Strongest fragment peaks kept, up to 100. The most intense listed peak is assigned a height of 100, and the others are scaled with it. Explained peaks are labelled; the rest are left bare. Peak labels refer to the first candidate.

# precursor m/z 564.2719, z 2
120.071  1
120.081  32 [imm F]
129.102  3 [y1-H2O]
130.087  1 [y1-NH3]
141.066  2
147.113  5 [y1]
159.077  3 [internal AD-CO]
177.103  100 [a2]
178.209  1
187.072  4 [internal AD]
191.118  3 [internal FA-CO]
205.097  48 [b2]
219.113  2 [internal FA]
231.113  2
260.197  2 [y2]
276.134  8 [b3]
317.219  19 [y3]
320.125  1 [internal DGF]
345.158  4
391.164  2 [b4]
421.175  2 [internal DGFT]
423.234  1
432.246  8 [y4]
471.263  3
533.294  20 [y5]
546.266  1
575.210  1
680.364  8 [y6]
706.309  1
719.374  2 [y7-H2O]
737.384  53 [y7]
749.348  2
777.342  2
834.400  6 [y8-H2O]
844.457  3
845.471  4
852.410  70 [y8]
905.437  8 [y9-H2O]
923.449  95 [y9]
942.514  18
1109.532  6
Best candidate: GFADGFTDGLK [99%]
Formula: C51H74N12O17; Mass error: -0.2 ppm; Share of listed intensity explained: 91%; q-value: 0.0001; Source protein: 5-oxoprolinase (LOC113494140, A0A7E5VIG4); Location: 257-267; Measured neutral mass: 1126.529 Da; Residues whose order the peaks leave open: G1-F2

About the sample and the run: The study covers Spodoptera frugiperda and Trichoplusia ni. Sample details: strain: High Five; material: cells; extract: tryptic peptides, high pH reversed-phase prefractionated; method: MaxQuant Andromeda peak list, HCD FTMS. Digest: trypsin. Processing: isotope clusters collapsed and converted to charge 1; other peaks left as measured.